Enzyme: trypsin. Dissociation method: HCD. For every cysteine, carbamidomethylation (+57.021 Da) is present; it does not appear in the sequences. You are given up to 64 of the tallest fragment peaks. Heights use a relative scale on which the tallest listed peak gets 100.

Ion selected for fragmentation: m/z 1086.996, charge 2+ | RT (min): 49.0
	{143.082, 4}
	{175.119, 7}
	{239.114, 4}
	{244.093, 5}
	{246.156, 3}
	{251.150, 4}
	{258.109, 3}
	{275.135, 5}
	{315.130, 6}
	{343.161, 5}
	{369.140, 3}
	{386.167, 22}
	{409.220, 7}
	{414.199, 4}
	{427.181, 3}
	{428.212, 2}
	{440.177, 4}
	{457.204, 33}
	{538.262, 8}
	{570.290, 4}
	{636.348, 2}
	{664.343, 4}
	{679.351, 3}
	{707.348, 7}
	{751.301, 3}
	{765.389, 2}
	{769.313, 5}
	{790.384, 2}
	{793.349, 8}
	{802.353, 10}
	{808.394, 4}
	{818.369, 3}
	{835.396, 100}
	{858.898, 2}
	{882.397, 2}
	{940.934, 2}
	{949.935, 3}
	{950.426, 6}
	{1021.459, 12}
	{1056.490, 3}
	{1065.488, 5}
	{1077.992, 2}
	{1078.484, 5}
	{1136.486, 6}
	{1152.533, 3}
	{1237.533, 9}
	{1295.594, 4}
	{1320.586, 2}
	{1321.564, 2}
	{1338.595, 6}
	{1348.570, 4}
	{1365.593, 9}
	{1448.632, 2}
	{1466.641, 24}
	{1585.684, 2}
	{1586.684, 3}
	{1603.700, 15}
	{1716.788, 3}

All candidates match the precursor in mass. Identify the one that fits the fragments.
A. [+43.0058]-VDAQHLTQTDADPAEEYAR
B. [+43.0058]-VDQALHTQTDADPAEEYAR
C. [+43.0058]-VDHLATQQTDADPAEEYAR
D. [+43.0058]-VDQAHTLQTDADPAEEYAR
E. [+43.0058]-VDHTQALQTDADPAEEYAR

Result: B, [+43.0058]-VDQALHTQTDADPAEEYAR.

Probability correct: 0.99
Explained peaks: y1 +R (175.119), y2 +A (246.156), y3 +Y (409.220), y4 +E (538.262), y7 +PAE (835.396), y8 +D (950.426), y9 +A (1021.459), y10 +D (1136.486), y11 +T (1237.533), y12 +Q (1365.593), y13 +T (1466.641), y14 +H (1603.700), y14++ (802.353), y15 +L (1716.788), y15++ (858.898), b1 +[+43.0058]-V (143.082), b2 +D (258.109), b3 +Q (386.167), b4 +A (457.204), b5 +L (570.290), b6 +H (707.348), b7 +T (808.394), b10 +QTD (1152.533), b12 +AD (1338.595), b15++ +PAE (818.369), y12-NH3 (1348.570), y13-H2O (1448.632), y14-H2O (1585.684), y14-NH3 (1586.684), y14-H2O++ (793.349), y17-NH3++ (949.935), b3-NH3 (369.140), b4-NH3 (440.177), b7-H2O (790.384), b12-H2O (1320.586), b12-NH3 (1321.564), a6 (679.351), parent-H2O++ (1077.992), parent-NH3++ (1078.484), internal HT (239.114), internal DQ (244.093), internal LH (251.150), internal DQA (315.130), internal PAEE (427.181), internal DQAL (428.212)